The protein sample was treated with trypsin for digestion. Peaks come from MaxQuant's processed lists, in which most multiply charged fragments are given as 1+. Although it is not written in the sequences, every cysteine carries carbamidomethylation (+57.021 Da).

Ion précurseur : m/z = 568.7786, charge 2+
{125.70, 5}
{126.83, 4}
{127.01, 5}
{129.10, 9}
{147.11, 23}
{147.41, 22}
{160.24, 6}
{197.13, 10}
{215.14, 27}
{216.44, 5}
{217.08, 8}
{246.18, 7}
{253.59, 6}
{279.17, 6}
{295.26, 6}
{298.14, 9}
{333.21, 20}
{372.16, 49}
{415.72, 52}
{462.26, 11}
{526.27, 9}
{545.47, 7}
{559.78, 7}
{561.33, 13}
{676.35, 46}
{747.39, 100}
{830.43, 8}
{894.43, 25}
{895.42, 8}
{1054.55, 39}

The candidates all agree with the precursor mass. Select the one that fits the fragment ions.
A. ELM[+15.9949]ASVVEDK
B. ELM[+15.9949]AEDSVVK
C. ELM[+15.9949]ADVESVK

Answer: C

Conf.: very strong
Annotated peaks: 747.39 = y7, 372.16 = b3-18, 676.35 = y6, 215.14 = a2, 894.43 = y8, 147.11 = y1, 333.21 = y3, 561.33 = y5, 462.26 = y4, 129.10 = y1-18, 830.43 = y8-64, 217.08 = int(ES), 559.78 = precursor-18^2, 246.18 = y2